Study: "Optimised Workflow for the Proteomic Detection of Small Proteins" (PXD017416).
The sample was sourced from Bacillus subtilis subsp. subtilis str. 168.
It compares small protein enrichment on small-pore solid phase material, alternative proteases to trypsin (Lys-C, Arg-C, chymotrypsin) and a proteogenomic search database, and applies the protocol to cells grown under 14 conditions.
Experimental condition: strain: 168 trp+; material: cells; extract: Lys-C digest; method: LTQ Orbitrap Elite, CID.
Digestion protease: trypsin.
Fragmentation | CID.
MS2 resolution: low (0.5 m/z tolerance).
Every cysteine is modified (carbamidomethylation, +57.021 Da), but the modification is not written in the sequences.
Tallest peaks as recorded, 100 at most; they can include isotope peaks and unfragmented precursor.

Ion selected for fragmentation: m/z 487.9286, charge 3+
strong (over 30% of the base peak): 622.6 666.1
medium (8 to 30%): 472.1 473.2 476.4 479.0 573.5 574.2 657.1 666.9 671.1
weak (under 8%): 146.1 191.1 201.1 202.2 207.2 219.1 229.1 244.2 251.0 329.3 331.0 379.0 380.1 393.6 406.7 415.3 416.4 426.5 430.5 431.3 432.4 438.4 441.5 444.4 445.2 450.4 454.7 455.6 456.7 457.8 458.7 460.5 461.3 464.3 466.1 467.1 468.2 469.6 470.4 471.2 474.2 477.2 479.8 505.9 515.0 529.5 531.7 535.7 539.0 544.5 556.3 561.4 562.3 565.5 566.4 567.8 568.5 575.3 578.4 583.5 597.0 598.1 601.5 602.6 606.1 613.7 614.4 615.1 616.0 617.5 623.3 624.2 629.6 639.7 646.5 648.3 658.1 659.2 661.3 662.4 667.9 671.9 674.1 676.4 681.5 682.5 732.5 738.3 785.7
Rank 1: MSNTELELLRQK
Confidence: 99%
Alternatives: none in contention
PTMs: none
Calculated mass: 1460.7657 Da
Mass error: -1.2 ppm
Intensity explained: 42%
Backbone bonds with an ion: 5 of 11
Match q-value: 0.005
Protein match: Protein AroA(G) (aroA, P39912)
Location: 1-12
Taxon: Bacillus subtilis
Observed mass: 1460.764 Da
Fragment matches: b2-H2O at 201.1; b2 at 219.1; y7^2+ at 450.4; y8^2+ at 515.0; y9^2+ at 565.5; y10^2+ at 622.6; y11-H2O^2+ or y5 at 657.1; y11^2+ at 666.1